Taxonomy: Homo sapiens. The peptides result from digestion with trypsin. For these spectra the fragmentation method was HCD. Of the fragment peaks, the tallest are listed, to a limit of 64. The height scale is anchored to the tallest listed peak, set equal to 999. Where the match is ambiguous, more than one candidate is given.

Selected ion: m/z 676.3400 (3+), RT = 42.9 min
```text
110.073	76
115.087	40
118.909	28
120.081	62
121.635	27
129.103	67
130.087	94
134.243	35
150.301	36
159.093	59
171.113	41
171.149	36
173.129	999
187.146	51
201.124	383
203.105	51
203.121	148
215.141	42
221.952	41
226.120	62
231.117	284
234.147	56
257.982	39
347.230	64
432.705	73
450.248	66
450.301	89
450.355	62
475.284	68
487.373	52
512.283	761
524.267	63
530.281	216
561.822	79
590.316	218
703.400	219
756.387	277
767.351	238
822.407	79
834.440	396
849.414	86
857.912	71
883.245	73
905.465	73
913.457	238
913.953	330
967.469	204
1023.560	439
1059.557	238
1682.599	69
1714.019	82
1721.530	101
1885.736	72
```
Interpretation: SILAMHAQDPQMLDQLSK with an M+1 precursor (90%)
PTMs: none
Formula: C86H144N24O28S2
Intensity explained: 50%
Protein's organism: Homo sapiens
Residues whose order the peaks leave open: S1-I2, L3-D9, P10-Q11, S17-K18
Annotated peaks:
```text
110.073	76 imm(H)
115.087	40 unassigned
118.909	28 unassigned
120.081	62 unassigned
121.635	27 unassigned
129.103	67 y1-H2O
130.087	94 y1-NH3
134.243	35 unassigned
150.301	36 unassigned
159.093	59 unassigned
171.113	41 unassigned
171.149	36 unassigned
173.129	999 a2
187.146	51 unassigned
201.124	383 b2
203.105	51 unassigned
203.121	148 unassigned
215.141	42 unassigned
221.952	41 unassigned
226.120	62 PQ internal
231.117	284 unassigned
234.147	56 y2
257.982	39 unassigned
347.230	64 y3
432.705	73 unassigned
450.248	66 unassigned
450.301	89 unassigned
450.355	62 unassigned
475.284	68 y4
487.373	52 unassigned
512.283	761 unassigned
524.267	63 unassigned
530.281	216 y9++
561.822	79 unassigned
590.316	218 y5
703.400	219 y6
756.387	277 unassigned
767.351	238 unassigned
822.407	79 unassigned
834.440	396 y7
849.414	86 unassigned
857.912	71 unassigned
883.245	73 unassigned
905.465	73 unassigned
913.457	238 y16++
913.953	330 y16++ isotope
967.469	204 b9
1023.560	439 unassigned
1059.557	238 y9
1682.599	69 unassigned
1714.019	82 unassigned
1721.530	101 unassigned
1885.736	72 unassigned
```